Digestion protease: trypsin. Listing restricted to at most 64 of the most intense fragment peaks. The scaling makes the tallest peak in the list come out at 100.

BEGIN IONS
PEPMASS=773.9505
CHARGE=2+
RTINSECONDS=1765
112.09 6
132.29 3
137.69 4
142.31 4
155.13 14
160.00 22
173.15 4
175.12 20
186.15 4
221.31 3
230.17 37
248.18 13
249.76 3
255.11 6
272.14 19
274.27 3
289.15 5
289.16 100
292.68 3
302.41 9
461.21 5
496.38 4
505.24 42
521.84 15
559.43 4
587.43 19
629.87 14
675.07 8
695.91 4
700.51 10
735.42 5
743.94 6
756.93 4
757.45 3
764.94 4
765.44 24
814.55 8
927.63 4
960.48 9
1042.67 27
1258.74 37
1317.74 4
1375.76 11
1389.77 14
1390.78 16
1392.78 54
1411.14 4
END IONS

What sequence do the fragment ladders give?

Precursor (2+) at m/z 773.9505: neutral mass 1545.886 Da.

From a start of water plus a proton (19.018), the y ions read from the C-terminal end:
y1 175.12: +156.10 = R
y2 289.16: +114.04 = N
y4 505.24: +216.08 = a gap that may be D + T, or E + S (this step gives no order)
y? 960.48: +455.24 = a gap that this step does not resolve
Mass difference, last y ion to MH+: 586.41 = K(+229.16) with the terminal +229.16

With a proton (1.007) as the starting point, the b ladder from the N-terminus reads:
b1 587.43: +586.42 = K(+229.16) with the terminal +229.16
b2 700.51: +113.08 = L/I
b3 814.55: +114.04 = N
b4 927.63: +113.08 = L/I
b5 1042.67: +115.04 = D
b7 1258.74: +216.07 = a gap that may be D + T, or E + S (this step gives no order)
Going from the last b ion to the whole peptide (MH+ minus water): 270.14 = a gap that may be N + R (this step gives no order)

Together the steps give (+229.16)-K(+229.16)LNLD[216.07]NR, with each open stretch written as its mass. Any L could be I.

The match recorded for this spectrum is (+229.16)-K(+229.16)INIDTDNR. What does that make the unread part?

216.07: TD, 216.075 by calculation
Whole peptide: calculated 1545.888 Da, measured 1545.886.

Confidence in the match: 0.99
Marked peaks:
m/z 112.09: imm(R-NH3)
m/z 175.12: y1+
m/z 230.17: intact tag
m/z 272.14: y2-NH3+
m/z 289.16: y2+
m/z 505.24: y4+
m/z 521.84: b5++
m/z 559.43: a1+
m/z 587.43: b1+
m/z 629.87: b7++
m/z 700.51: b2+
m/z 764.94: p-H2O++
m/z 765.44: p-NH3++
m/z 814.55: b3+
m/z 927.63: b4+
m/z 960.48: y8+
m/z 1042.67: b5+
m/z 1258.74: b7+